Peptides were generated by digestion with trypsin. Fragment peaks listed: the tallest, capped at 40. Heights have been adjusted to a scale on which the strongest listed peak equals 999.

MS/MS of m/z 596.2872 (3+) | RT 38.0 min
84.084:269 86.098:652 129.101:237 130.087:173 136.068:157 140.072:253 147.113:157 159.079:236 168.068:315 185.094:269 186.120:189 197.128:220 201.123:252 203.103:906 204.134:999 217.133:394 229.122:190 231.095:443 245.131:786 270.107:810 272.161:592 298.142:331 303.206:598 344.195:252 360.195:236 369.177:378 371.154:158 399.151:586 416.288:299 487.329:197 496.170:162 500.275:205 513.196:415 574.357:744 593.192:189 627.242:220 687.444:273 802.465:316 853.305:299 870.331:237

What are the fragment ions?
84.084  immonium K-NH3
86.098  immonium L/I
129.101  y_1-H2O
130.087  y_1-NH3
147.113  y_1
203.103  a_2
204.134  y_2
231.095  b_2
270.107  internal-PGD
272.161  internal-ISA
303.206  y_3
399.151  internal-EPGD
416.288  y_4
487.329  y_5
513.196  internal-PGDEN
574.357  y_6
627.242  internal-PGDENN
687.444  y_7
802.465  y_8

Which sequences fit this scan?
TEPGDENNQDISALVGK (very high, 99%)

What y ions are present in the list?
y1, y2, y3, y4, y5, y6, y7 and y8.

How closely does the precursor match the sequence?
A theoretical m/z of 596.2866 puts the error at +0.9 ppm.